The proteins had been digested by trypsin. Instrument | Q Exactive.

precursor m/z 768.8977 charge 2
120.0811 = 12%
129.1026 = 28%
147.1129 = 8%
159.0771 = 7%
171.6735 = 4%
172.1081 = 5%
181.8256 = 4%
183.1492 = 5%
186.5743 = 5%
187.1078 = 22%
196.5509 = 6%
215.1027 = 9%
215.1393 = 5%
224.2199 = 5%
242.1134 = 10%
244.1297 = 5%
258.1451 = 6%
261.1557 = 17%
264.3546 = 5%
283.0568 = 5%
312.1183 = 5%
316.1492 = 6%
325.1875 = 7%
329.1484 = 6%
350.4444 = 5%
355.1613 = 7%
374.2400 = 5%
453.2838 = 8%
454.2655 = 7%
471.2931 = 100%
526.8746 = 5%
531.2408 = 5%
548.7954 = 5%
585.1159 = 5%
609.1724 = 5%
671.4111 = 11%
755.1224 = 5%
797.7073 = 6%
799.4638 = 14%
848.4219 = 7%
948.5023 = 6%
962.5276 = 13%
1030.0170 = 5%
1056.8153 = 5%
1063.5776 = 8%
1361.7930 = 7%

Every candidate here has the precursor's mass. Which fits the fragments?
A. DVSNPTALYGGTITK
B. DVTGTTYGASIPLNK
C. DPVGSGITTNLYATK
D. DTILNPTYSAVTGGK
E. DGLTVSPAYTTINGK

Option B: DVTGTTYGASIPLNK. How many b and y ions match? 2 for A, 10 for B, 1 for C, 2 for D and 1 for E.

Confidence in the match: confident, 99%
Assignments: 129.1026 (y_1-18) | 147.1129 (y_1) | 159.0771 (internal TG) | 187.1078 (a_2) | 215.1027 (b_2) | 244.1297 (y_2-17) | 258.1451 (internal VTG) | 261.1557 (y_2) | 316.1492 (b_3) | 325.1875 (internal PLN) | 355.1613 (b_4-18) | 374.2400 (y_3) | 453.2838 (y_4-18) | 454.2655 (y_4-17) | 471.2931 (y_4) | 671.4111 (y_6) | 799.4638 (y_8) | 962.5276 (y_9) | 1063.5776 (y_10)